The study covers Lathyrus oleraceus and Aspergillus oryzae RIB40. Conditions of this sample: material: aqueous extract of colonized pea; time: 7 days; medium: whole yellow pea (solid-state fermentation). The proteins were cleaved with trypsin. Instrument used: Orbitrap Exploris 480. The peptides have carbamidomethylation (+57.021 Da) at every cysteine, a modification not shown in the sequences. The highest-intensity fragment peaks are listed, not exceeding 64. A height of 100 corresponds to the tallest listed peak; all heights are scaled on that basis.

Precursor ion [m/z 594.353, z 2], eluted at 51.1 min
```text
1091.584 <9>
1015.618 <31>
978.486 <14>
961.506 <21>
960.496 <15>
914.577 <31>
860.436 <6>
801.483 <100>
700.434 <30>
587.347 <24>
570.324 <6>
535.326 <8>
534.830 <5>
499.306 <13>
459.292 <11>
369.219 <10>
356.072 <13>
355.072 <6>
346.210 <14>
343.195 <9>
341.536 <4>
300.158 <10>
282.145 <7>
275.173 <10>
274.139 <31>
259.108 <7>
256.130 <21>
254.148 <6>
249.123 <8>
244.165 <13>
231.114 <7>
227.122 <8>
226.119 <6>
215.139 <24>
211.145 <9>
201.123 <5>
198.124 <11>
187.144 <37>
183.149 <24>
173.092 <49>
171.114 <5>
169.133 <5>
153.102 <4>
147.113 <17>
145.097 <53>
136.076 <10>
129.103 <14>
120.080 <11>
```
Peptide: TATLTIQLAGAK
ID confidence: 0.99
PTMs: none | Formula: C52H94N14O17 | Bonds covered: 9 of 11 | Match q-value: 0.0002 | Neutral mass: 1186.691 Da | Residues the ladder does not order: T1-A2, G10-A11
Fragment annotation: 801.483 is y(8), 145.097 is a(2), 173.092 is b(2), 187.144 is int. TL-CO, 1015.618 is y(10), 914.577 is y(9), 274.139 is b(3), 700.434 is y(7), 587.347 is y(6), 215.139 is int. TL, 256.130 is b(3)-H2O, 147.113 is y(1), 129.103 is y(1)-H2O, 346.210 is y(4), 499.306 is y(10)-H2O²⁺, 459.292 is y(5), 275.173 is y(3), 369.219 is b(4)-H2O, 343.195 is int. TIQ, 535.326 is y(11)-NH3²⁺, 570.324 is y(6)-NH3, 534.830 is y(11)-H2O²⁺, 201.123 is y(2)-NH3